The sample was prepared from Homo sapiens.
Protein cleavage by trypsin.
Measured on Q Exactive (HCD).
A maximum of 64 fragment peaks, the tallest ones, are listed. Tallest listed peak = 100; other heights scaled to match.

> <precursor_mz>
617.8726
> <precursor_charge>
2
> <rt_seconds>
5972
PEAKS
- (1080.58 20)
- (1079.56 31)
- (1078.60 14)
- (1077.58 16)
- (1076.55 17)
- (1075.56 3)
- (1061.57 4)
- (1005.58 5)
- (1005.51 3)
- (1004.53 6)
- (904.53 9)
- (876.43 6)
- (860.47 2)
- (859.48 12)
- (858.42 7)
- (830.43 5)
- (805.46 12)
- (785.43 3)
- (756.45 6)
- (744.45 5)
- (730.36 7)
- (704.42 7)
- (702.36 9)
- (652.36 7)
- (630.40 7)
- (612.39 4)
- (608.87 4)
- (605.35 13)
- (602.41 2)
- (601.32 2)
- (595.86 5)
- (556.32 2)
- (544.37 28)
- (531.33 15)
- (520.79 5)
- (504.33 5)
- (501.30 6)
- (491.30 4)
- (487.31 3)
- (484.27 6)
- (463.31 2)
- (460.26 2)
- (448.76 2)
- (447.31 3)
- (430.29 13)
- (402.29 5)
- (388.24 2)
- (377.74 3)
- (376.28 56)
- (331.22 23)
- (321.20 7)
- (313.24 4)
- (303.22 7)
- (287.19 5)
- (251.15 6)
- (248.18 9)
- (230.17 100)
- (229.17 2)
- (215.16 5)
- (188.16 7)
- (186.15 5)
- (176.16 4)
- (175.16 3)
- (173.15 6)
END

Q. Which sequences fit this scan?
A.
1. (tmt)-TVTVNDK(tmt)	0.99

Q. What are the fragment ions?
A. intact tag = 230.17, y1 = 376.28, b1 = 331.22, b3 = 531.33, b2 = 430.29, y3 = 605.35, b6 = 859.48, y5 = 805.46, y6 = 904.53, a1 = 303.22, y4 = 704.42, b4 = 630.40, a2 = 402.29, b5 = 744.45, y2 = 491.30, parent-18^2 = 608.87, b4-18 = 612.39, a4 = 602.41